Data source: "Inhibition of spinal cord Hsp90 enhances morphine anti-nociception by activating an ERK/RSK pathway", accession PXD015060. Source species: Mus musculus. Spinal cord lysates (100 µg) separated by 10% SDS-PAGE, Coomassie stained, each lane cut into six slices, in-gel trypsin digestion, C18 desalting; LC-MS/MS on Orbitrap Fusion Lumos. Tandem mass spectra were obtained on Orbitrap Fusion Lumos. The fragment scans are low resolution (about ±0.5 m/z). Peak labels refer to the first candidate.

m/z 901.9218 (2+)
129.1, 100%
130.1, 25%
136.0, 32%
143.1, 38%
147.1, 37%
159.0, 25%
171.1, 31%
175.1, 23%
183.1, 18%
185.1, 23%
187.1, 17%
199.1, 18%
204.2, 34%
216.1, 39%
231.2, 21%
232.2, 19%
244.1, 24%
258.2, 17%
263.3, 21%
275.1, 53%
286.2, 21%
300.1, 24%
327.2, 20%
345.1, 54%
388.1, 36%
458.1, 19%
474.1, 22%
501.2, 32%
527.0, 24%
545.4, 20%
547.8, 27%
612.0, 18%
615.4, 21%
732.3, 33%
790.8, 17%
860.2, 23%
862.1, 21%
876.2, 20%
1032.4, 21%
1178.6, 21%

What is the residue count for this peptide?
A total of 16 residues.

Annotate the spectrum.
147.1 y1 | 204.2 y2 | 275.1 y3 | 388.1 y4 | 501.2 y5 | 732.3 y7 | 1178.6 y11 | 129.1 y1-H2O | 187.1 y2-NH3 | 258.2 y3-NH3 | 327.2 b3-H3PO4 | 527.0 b5-H3PO4 | 860.2 b8-H3PO4

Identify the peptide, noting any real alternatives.
S[Phospho]KEEAFDAICQLIAGK, 99%

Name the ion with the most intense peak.
Identity of m/z 129.1: y1-H2O - the last residue (K), charge 1+ after loss of water.

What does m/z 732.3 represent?
The m/z 732.3 peak is y7, meaning the last 7 residues (CQLIAGK), charge 1+.

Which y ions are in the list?
y1, y2, y3, y4, y5, y7 and y11.

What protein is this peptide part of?
Tubulin polymerization-promoting protein family member 3 (Tppp3, Q9CRB6), residues 91 to 106.